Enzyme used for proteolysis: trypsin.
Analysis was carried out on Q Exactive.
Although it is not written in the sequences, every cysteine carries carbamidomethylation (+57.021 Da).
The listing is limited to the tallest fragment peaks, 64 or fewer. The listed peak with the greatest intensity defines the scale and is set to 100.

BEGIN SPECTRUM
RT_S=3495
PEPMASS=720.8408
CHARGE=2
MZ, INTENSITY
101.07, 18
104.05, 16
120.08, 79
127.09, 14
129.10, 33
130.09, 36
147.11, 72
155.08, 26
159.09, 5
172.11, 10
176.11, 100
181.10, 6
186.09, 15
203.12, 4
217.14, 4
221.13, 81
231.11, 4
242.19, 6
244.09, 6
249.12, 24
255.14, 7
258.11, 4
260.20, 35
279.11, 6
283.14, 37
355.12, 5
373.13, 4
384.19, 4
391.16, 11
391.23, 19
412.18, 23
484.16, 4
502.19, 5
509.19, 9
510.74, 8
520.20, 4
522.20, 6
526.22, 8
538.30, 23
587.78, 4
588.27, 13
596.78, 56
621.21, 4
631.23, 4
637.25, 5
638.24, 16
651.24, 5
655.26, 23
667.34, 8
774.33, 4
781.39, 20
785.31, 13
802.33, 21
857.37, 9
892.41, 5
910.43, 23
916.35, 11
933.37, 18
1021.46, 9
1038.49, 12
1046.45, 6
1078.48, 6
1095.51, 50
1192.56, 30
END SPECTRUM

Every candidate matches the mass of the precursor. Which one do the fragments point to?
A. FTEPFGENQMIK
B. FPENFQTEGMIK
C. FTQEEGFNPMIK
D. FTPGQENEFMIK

D fits best.

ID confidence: firm, 99%
Peak identities: 101.07 [imm(Q)] | 104.05 [imm(M)] | 120.08 [imm(F)] | 127.09 [internal PG-CO] | 129.10 [y(1)-H2O] | 130.09 [y(1)-NH3] | 147.11 [y(1)] | 155.08 [internal PG] | 221.13 [a(2)] | 231.11 [b(2)-H2O] | 242.19 [y(2)-H2O] | 244.09 [internal EN] | 249.12 [b(2)] | 258.11 [internal QE] | 260.20 [y(2)] | 279.11 [internal FM] | 283.14 [internal PGQ] | 355.12 [internal ENE-H2O] | 373.13 [internal ENE] | 384.19 [internal TPGQ] | 391.16 [internal NEF] | 391.23 [y(3)] | 412.18 [internal PGQE] | 510.74 [y(8)-H2O++] | 522.20 [internal NEFM] | 526.22 [internal PGQEN] | 538.30 [y(4)] | 587.78 [y(10)-H2O++] | 588.27 [y(10)-NH3++] | 596.78 [y(10)++] | 655.26 [internal PGQENE] | 667.34 [y(5)] | 774.33 [b(7)] | 781.39 [y(6)] | 892.41 [y(7)-H2O] | 910.43 [y(7)] | 1021.46 [y(8)-NH3] | 1038.49 [y(8)] | 1078.48 [y(9)-NH3] | 1095.51 [y(9)] | 1192.56 [y(10)]